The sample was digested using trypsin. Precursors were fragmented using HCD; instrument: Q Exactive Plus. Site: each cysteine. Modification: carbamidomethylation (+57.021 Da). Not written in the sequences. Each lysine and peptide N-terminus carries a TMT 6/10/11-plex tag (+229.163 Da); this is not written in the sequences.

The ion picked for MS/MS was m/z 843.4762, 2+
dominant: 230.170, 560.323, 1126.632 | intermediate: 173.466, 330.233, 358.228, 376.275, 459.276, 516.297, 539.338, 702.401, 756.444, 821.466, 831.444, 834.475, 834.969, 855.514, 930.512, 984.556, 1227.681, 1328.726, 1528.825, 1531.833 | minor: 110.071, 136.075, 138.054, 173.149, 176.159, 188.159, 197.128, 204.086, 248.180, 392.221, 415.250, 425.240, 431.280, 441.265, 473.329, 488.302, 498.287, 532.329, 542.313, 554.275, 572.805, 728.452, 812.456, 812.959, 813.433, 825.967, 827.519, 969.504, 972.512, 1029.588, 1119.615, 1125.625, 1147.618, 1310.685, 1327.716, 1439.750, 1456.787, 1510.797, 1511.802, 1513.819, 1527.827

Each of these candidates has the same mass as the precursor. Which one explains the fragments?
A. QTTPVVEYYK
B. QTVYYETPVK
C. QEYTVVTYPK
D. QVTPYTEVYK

A fits best.

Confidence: confident
Fragment assignments:
- y7, 1126.63
- tag ion, 230.17
- b3, 560.32
- b1, 358.23
- y4, 831.44
- y3, 702.40
- b2, 459.28
- y9, 1328.73
- y1, 376.28
- b7, 984.56
- parent-NH3^2, 834.97
- y5, 930.51
- y2, 539.34
- b5, 756.44
- b6, 855.51
- y8, 1227.68
- a1, 330.23
- parent-H2O^2, 834.48
- a3, 532.33
- b8, 1147.62
- b3-H2O, 542.31
- a5, 728.45
- b9, 1310.69
- a2, 431.28
- y6, 1029.59
- imm Y, 136.08
- PV internal, 197.13
- a8, 1119.62
- y4-H2O, 813.43
- a6, 827.52
- b2-H2O, 441.27
- PVVE internal, 425.24